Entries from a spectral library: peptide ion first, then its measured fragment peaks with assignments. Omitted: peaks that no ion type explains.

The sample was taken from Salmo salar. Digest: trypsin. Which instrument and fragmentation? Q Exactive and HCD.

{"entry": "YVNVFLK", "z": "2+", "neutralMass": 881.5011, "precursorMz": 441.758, "data": [[120.081, 13, "Imm-F"], [129.102, 8, "y1-H2O"], [130.086, 6, "y1-NH3"], [136.076, 100, "Imm-Y"], [147.113, 12, "y1"], [186.124, 9, "int VN-CO"], [214.118, 16, "int VN"], [233.165, 3, "int FL-CO"], [235.144, 50, "a2"], [242.186, 2, "y2-H2O"], [247.144, 3, "int VF"], [260.197, 11, "y2"], [261.160, 2, "int FL"], [263.139, 5, "b2"], [313.187, 5, "int VNV"], [361.187, 15, "int NVF"], [377.182, 2, "b3"], [407.265, 11, "y3"], [460.256, 2, "int VNVF"], [474.272, 2, "int NVFL"], [506.334, 3, "y4"], [603.349, 3, "y5-NH3"], [620.377, 18, "y5"], [719.445, 8, "y6"]]}
Confidence: 0.99

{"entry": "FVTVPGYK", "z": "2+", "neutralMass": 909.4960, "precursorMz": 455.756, "data": [[120.081, 100, "Imm-F"], [129.102, 8, "y1-H2O"], [130.086, 2, "y1-NH3"], [136.076, 6, "Imm-Y"], [147.113, 5, "y1"], [155.081, 10, "int PG"], [173.128, 5, "int VT-CO"], [183.112, 2, "int VT-H2O"], [201.123, 2, "int VT"], [219.149, 59, "a2"], [247.144, 8, "b2"], [292.166, 2, "y2-H2O"], [310.176, 7, "y2"], [318.145, 10, "int PGY"], [330.181, 4, "b3-H2O"], [367.197, 6, "y3"], [446.240, 3, "y4-H2O"], [464.250, 71, "y4"], [563.316, 5, "y5"], [664.366, 14, "y6"], [763.430, 3, "y7"]]}
Confidence: 0.99

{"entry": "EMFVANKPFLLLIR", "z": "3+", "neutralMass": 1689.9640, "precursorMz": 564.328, "data": [[102.055, 4, "a1"], [120.081, 96, "Imm-F"], [143.118, 3, "int VA-CO"], [158.093, 2, "y1-NH3"], [171.113, 5, "int VA"], [175.119, 12, "y1"], [186.087, 2, "int AN"], [199.181, 3, "int LL-CO"], [217.134, 3, "int PF-CO"], [219.149, 27, "int FV-CO"], [226.154, 2, "int KP"], [227.175, 3, "int LL"], [233.096, 34, "a2"], [243.081, 6, "b2-H2O"], [243.145, 11, "int NK"], [245.129, 5, "int PF"], [247.144, 12, "int FV"], [261.091, 14, "b2"], [271.178, 2, "y2-NH3"], [288.203, 6, "y2"], [314.181, 4, "int ANK"], [318.180, 3, "int FVA"], [358.213, 4, "int PFL"], [390.149, 11, "b3-H2O"], [401.288, 13, "y3"], [436.291, 4, "y7++"], [471.297, 3, "int PFLL"], [489.215, 4, "b4-H2O"], [491.828, 3, "y8-NH3++"], [500.339, 9, "y8++"], [514.371, 13, "y4"], [557.360, 3, "y9++"], [584.372, 7, "y10-NH3++"], [592.883, 11, "y10++"], [627.458, 9, "y5"], [633.899, 4, "y11-NH3++"], [642.414, 8, "y11++"], [715.944, 6, "y12++"], [774.520, 9, "y6"], [871.576, 100, "y7"], [999.664, 4, "y8"], [1113.715, 3, "y9"]]}
Confidence: 0.99

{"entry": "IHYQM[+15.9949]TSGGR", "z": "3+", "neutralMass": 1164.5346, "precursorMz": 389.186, "data": [[110.072, 100, "Imm-H"], [112.087, 9, "Imm-R-NH3"], [136.076, 83, "Imm-Y"], [158.093, 43, "y1-NH3"], [175.120, 37, "y1"], [223.156, 9, "a2"], [232.141, 20, "y2"], [251.151, 95, "b2"], [271.638, 16, "b4++"], [272.137, 17, "y3-NH3"], [289.163, 98, "y3"], [376.195, 96, "y4"], [414.213, 26, "b3"], [429.192, 11, "int HYQ"], [477.244, 37, "y5"], [542.274, 42, "b4"]]}
Confidence: 0.99

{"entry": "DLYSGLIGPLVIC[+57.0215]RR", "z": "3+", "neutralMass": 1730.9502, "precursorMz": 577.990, "data": [[112.087, 3, "Imm-R-NH3"], [136.076, 63, "Imm-Y"], [145.061, 4, "int SG"], [155.082, 2, "int GP"], [175.119, 9, "y1"], [201.123, 100, "a2"], [223.108, 5, "int YS-CO"], [229.118, 37, "b2"], [233.093, 2, "int YS-H2O"], [251.103, 5, "int YS"], [258.146, 9, "int SGL"], [290.114, 4, "int YSG-H2O"], [308.125, 3, "int YSG"], [392.182, 4, "b3"], [448.757, 3, "y7-NH3++"], [457.275, 5, "y7++"], [485.785, 19, "y8++"], [542.328, 16, "y9++"], [587.310, 3, "y4-NH3"], [598.867, 6, "y10++"], [627.379, 33, "y11++"], [670.896, 62, "y12++"], [743.424, 3, "y13-H2O++"], [752.427, 44, "y13++"], [896.516, 3, "y7-NH3"], [953.530, 6, "y8-NH3"]]}
Confidence: 0.99